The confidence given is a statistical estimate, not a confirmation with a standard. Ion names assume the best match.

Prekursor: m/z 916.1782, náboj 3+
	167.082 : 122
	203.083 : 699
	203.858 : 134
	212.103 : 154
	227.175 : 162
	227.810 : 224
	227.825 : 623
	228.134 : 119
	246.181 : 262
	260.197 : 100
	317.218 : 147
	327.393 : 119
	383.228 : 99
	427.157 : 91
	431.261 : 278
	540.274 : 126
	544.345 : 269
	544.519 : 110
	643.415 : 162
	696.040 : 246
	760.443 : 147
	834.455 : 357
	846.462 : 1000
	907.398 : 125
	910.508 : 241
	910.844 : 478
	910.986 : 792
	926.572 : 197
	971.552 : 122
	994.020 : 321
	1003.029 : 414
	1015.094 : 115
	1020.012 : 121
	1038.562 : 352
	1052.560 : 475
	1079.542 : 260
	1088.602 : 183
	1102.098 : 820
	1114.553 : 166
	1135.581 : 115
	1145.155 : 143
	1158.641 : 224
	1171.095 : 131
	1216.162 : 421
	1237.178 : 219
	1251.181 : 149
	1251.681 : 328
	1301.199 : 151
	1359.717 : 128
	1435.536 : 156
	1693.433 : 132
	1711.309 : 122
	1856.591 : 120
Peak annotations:
y2	246.181
y3	317.218
y4	431.261
y5	544.345
y6	643.415
y9	926.572
b14²⁺	760.443
b16²⁺	846.462
b17²⁺	910.986
b19²⁺	1003.029
b20²⁺	1052.560
b21²⁺	1102.098
b22²⁺	1158.641
b24²⁺	1251.181
y24-NH3²⁺	1251.681
b19-H2O²⁺	994.020
precursor-NH3³⁺	910.508
int IN	228.134
int PSVV	383.228
precursor-NH3³⁺ 13C	910.844
Leading candidate: RAIEAPLRQIVSNAGDEPSVVINAVK
P(correct): 0.90
Chemical formula: C119H204N36O38; Mass error: -0.3 ppm; Intensity explained: 51%; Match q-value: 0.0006; Precursor neutral mass: 2745.513 Da; Residues whose order the peaks leave open: R1-A14, G15-D16, P18-S19, V25-K26

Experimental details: Peptides were generated by digestion with trypsin. Spectrometer: Orbitrap Exploris 240.